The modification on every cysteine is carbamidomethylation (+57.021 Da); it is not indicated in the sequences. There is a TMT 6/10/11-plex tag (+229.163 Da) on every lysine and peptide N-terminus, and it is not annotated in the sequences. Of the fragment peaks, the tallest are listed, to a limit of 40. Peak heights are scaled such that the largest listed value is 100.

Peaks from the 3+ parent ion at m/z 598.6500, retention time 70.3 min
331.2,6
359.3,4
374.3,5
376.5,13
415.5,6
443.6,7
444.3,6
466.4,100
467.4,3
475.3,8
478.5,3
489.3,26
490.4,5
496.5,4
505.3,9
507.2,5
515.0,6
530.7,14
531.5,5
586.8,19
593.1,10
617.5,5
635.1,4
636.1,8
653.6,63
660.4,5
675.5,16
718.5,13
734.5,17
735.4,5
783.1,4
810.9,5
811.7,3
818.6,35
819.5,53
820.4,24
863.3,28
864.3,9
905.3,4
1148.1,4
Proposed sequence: EVFEETGFDIK with a sodium ion in place of a proton (+21.982 Da) (unlocalised), 0.75
Explained peaks: 376.5 = y1, 489.3 = y2, 466.4 = y6 2+, 530.7 = y7 2+, 718.5 = y10 2+, 734.5 = b4, 863.3 = b5, 653.6 = b9 2+, 331.2 = a1, 490.4 = y2 isotope, 735.4 = b4 isotope, 864.3 = b5 isotope

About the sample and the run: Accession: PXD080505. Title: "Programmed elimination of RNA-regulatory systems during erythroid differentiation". Species in the dataset: Homo sapiens and Mus musculus. Protein digestion was performed with trypsin. The spectra were recorded with CID fragmentation. Fragments were measured at unit resolution, so match them within 0.5 m/z.